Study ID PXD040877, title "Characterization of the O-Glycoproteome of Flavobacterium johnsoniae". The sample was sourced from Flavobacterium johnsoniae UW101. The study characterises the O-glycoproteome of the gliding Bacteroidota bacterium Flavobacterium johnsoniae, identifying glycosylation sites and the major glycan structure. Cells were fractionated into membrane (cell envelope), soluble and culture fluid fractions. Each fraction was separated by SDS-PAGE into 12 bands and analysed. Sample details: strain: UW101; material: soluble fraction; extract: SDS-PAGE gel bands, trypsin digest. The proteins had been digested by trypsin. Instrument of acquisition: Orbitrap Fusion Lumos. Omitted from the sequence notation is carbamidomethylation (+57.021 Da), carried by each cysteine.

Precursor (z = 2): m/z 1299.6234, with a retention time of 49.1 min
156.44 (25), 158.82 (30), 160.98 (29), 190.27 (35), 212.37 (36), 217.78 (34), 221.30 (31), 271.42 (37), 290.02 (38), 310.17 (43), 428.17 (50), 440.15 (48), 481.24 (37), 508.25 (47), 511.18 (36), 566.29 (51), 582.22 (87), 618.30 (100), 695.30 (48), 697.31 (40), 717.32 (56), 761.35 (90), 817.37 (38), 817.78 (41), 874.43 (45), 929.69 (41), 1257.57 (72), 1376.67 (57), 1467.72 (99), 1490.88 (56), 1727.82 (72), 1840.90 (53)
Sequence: [Acetyl]-M[Oxidation]SYAALLSHVPIPSENIFEMYK
Match confidence: uncertain
Precursor neutral mass: 2597.232 Da
Annotated peaks:
ion	m/z
y2	310.17
y5	717.32
y10	1257.57
y12	1467.72
b3	440.15
b4	511.18
b5	582.22
b6	695.30
int. PSEN	428.17